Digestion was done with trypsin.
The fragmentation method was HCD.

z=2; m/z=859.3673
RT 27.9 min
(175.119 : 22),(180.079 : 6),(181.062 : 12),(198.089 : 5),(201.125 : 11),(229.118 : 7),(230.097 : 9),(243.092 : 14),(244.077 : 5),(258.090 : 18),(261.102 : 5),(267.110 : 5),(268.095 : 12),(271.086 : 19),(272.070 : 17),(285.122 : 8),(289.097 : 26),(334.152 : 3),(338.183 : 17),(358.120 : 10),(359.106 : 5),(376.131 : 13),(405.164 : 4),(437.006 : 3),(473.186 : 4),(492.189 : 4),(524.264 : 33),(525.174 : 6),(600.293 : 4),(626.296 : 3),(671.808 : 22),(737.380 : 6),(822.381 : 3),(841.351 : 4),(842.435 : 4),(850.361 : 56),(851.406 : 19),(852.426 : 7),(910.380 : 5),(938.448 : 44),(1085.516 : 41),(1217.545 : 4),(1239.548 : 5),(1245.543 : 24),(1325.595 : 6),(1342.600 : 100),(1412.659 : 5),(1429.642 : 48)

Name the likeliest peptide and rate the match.
QC(cam)SPC(cam)FSNNVWYR
Posterior probability: 99%

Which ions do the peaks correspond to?
| m/z | ion |
|---|---|
| 175.119 | y1 |
| 338.183 | y2 |
| 524.264 | y3 |
| 737.380 | y5 |
| 851.406 | y6 |
| 938.448 | y7 |
| 1085.516 | y8 |
| 1245.543 | y9 |
| 1342.600 | y10 |
| 671.808 | y10 2+ |
| 1429.642 | y11 |
| 289.097 | b2 |
| 376.131 | b3 |
| 473.186 | b4 |
| 1325.595 | y10-NH3 |
| 271.086 | b2-H2O |
| 272.070 | b2-NH3 |
| 358.120 | b3-H2O |
| 359.106 | b3-NH3 |
| 261.102 | a2 |
| 850.361 | parent-H2O 2+ |
| 230.097 | int(PC(cam)-CO) |
| 258.090 | int(PC(cam)) |
| 492.189 | int(SPC(cam)F) |